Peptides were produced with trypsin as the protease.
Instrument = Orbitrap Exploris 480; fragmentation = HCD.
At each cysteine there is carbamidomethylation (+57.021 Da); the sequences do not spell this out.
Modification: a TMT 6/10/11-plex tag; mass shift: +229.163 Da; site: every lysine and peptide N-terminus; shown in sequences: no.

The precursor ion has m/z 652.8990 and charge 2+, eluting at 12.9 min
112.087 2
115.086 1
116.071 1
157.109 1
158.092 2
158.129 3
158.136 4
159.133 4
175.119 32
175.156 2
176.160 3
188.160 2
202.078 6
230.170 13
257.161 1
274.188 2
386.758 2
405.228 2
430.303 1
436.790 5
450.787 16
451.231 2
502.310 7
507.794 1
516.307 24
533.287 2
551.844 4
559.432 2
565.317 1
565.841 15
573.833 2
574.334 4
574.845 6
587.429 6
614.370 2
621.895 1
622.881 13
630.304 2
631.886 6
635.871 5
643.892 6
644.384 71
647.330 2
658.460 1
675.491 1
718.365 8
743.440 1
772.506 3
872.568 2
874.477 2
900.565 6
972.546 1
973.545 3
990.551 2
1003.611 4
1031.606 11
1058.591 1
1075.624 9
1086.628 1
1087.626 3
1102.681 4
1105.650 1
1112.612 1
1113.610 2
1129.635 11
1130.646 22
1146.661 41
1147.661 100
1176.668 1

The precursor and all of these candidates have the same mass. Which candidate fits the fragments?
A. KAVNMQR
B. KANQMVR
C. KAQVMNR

B, that is, KANQMVR.

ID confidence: 0.99
Identified fragments: precursor-NH3++ = 644.384; y1 = 175.119; b5++ = 516.307; b4++ = 450.787; b6++ = 565.841; cleaved tag = 230.170; b5 = 1031.606; y6 = 718.365; b4 = 900.565; b1 = 587.429; precursor-H2O++ = 643.892; a5 = 1003.611; b3 = 772.506; y5-NH3 = 630.304; y1-NH3 = 158.092; y5 = 647.330; imm(R-NH3) = 112.087; a1 = 559.432; y2 = 274.188; y4 = 533.287; a4 = 872.568; y3 = 405.228; y2-NH3 = 257.161; b2 = 658.460; b5-NH3++ = 507.794; y1-H2O = 157.109